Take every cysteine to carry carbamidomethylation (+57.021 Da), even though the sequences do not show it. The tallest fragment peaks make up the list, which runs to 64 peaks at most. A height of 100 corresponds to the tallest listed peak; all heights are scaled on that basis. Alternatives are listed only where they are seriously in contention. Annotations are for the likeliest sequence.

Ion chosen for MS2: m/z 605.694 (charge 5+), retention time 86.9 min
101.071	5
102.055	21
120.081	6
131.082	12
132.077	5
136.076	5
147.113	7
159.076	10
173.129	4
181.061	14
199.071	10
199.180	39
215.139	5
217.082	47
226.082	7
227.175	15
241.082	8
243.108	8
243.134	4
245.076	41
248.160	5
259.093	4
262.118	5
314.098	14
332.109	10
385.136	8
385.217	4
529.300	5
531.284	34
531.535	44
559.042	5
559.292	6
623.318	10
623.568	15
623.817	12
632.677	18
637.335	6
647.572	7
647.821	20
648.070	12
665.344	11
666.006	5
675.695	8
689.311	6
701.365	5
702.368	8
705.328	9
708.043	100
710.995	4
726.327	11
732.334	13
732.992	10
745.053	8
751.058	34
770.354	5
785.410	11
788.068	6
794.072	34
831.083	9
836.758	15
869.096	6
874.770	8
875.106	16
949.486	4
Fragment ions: 147.113 (y1); 559.292 (y4); 529.300 (y8^2); 637.335 (y10^2); 701.365 (y11^2); 785.410 (y13^2); 632.677 (y16^3); 675.695 (y17^3); 708.043 (y18^3); 751.058 (y19^3); 794.072 (y20^3); 836.758 (y21^3); 874.770 (y22^3); 245.076 (b2); 332.109 (b3); 314.098 (b3-18); 385.136 (b4-18); 217.082 (a2); 131.082 (internal-SA-28); 159.076 (internal-SA); 241.082 (internal-EE-18); 243.108 (internal-NQ); 259.093 (internal-EE); 101.071 (immonium Q); 102.055 (immonium E); 875.106 (y22^3 iso1)
Top hit: DESANQEEPEARVPAQSESVRRPWEK
Conf.: almost certain, 99%
PTMs: none | Calculated mass: 3023.4333 Da | Matched intensity: 54% | From protein: Vasodilator-stimulated phosphoprotein (VASP, P50552) | Location: 287-312

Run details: This one is from Homo sapiens. Protease for the digest: trypsin. Fragmentation technique: HCD.